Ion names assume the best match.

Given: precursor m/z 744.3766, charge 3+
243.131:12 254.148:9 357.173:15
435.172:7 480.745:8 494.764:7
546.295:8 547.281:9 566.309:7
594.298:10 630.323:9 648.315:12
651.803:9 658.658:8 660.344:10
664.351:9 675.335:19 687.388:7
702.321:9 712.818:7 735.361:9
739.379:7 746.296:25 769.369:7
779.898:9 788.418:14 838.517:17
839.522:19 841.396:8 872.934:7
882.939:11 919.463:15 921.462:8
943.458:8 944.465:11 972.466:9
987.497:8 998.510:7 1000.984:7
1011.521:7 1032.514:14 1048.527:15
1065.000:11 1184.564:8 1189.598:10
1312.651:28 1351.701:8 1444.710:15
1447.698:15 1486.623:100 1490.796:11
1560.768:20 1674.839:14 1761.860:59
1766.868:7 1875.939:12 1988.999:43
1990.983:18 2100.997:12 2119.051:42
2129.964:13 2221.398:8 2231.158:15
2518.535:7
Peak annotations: -
Best candidate: unassigned

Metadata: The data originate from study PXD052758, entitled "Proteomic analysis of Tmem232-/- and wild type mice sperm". Taxon: Mus musculus. The sample: material: sperm from caudal epididymis; time: 8 weeks old; multiplexed genotypes: Tmem232 knockout and wild type. Proteolytic enzyme: trypsin. MS instrument: timsTOF Pro. The peak lists were processed by MaxQuant, which moves fragments of known charge to their 1+ m/z.